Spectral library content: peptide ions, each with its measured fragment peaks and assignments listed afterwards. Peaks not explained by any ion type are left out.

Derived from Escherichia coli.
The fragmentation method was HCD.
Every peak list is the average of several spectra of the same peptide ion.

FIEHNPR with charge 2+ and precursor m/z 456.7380
652.317 100 (y5+)
233.165 79 (a2+)
110.072 74 (imm(H))
120.081 69 (imm(F))
175.119 68 (y1+)
523.273 50 (y4+)
383.197 42 (y6++)
447.725 41 (precursor-H2O++)
272.172 22 (y2+)
102.055 21 (imm(E))
765.391 19 (y6+)
262.141 19 (y4++)
261.159 18 (b2+)
317.657 17 (y5-H2O++)
386.213 17 (y3+)
Reliability: 99%